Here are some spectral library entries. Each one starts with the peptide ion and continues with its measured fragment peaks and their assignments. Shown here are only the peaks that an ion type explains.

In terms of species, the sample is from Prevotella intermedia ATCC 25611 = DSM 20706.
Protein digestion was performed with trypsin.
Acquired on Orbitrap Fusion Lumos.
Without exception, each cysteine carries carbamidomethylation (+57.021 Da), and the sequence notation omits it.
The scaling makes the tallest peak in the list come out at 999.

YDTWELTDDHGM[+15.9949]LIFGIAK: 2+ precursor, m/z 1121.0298
120.08: 95 <Imm-F>, 129.10: 354 <y1-18>, 130.09: 205 <y1-17>, 136.08: 298 <Imm-Y>
147.11: 410 <y1>, 159.09: 673 <Imm-W>, 200.14: 184 <y2-18>, 201.12: 82 <y2-17>
217.08: 113 <DT internal>, 218.15: 999 <y2>, 251.10: 152 <a2>, 260.14: 339 <TW-28 internal>
270.12: 76 <TW-18 internal>, 279.10: 748 <b2>, 288.13: 410 <TW internal>, 316.13: 316 <WE internal>
318.18: 245 <IFG internal>, 331.23: 178 <y3>, 362.13: 316 <b3-18>, 380.14: 708 <b3>
385.15: 155 <DTW-18 internal>, 388.26: 620 <y4>, 389.22: 69 <FGIA internal>, 403.16: 65 <DTW internal>
417.18: 276 <TWE internal>, 532.20: 215 <DTWE internal>, 535.32: 827 <y5>, 538.23: 199 <a4>
548.21: 202 <b4-18>, 566.22: 81 <b4>, 648.41: 213 <y6>, 667.27: 99 <b11^2>
677.26: 193 <b5-18>, 695.27: 231 <b5>, 740.79: 90 <b12^2>, 761.49: 110 <y7>
790.34: 84 <b6-18>, 797.33: 67 <b13^2>, 808.35: 70 <b6>, 844.53: 109 <y8-64>
901.55: 351 <y9-64>, 965.55: 166 <y9>, 1038.60: 285 <y10-64>, 1089.03: 188 <precursor-64^2>
1102.60: 144 <y10>, 1268.66: 226 <y12-64>, 1276.51: 131 <b10>, 1332.65: 110 <y12>
1333.52: 132 <b11>, 1369.70: 432 <y13-64>, 1416.56: 120 <b12-64>, 1433.70: 198 <y13>
1434.70: 204 <y13 M+1>, 1480.56: 132 <b12>, 1482.79: 296 <y14-64>, 1529.65: 113 <b13-64>
1546.78: 102 <y14>, 1593.64: 101 <b13>, 1611.83: 196 <y15-64>, 1642.73: 85 <b14-64>
1675.82: 70 <y15>, 1706.74: 77 <b14>
Probability correct: 99%

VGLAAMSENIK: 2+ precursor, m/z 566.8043
84.08: 170 <Imm-K-17>, 86.10: 765 <Imm-L/I>, 129.10: 999 <a2>, 130.09: 173 <y1-17>
147.11: 427 <y1>, 157.10: 97 <b2>, 270.18: 151 <b3>, 374.24: 51 <y3>
590.31: 88 <y5>, 721.35: 168 <y6>, 792.39: 216 <y7>, 863.43: 220 <y8>
1033.53: 62 <y10>
Probability correct: 99%

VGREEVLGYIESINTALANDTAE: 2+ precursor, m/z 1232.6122
129.10: 84 <a2>, 136.08: 217 <Imm-Y>, 148.06: 125 <y1>, 173.09: 221 <TA internal>
185.13: 177 <AL internal>, 186.09: 121 <AN internal>, 199.07: 88 <ES-18 internal>, 201.12: 118 <SI internal>
216.10: 278 <NT internal>, 217.08: 154 <ES internal>, 219.10: 172 <y2>, 230.08: 302 <ND internal>
243.13: 87 <IE internal>, 287.14: 176 <NTA internal>, 299.17: 80 <LAN internal>, 301.11: 193 <AND internal>
302.13: 80 <y3-18>, 313.11: 217 <NDT-18 internal>, 320.15: 145 <y3>, 331.13: 254 <NDT internal>
334.18: 131 <LGY internal>, 400.22: 145 <INTA internal>, 402.16: 353 <ANDT internal>, 414.20: 168 <LAND internal>
442.24: 84 <b4>, 531.21: 87 <y5-18>, 543.29: 116 <a5>, 549.21: 112 <y5>
571.28: 492 <b5>, 602.24: 100 <y6-18>, 620.25: 92 <y6>, 642.36: 115 <a6>
657.84: 202 <b12-18^2>, 670.35: 567 <b6>, 733.34: 106 <y7>, 755.44: 244 <a7>
783.44: 681 <b7>, 821.93: 184 <b15-18^2>, 830.93: 110 <b15^2>, 831.43: 147 <b15^2 M+1>
840.46: 396 <b8>, 857.94: 85 <b16-17^2>, 975.53: 526 <a9>, 1003.52: 999 <b9>
1088.61: 578 <a10>, 1116.61: 688 <b10>, 1217.65: 291 <a11>, 1245.65: 840 <b11>
1304.69: 114 <a12>, 1305.69: 134 <a12 M+1>, 1314.67: 255 <b12-18>, 1332.68: 461 <b12>
1417.77: 644 <a13>, 1445.76: 576 <b13>, 1531.81: 105 <a14>, 1559.81: 351 <b14>
1632.86: 189 <a15>, 1642.85: 82 <b15-18>, 1660.86: 253 <b15>, 1703.90: 348 <a16>
1731.89: 451 <b16>, 1816.98: 534 <a17>, 1844.98: 429 <b17>, 1888.01: 267 <a18>
1916.01: 229 <b18>
Probability correct: 99%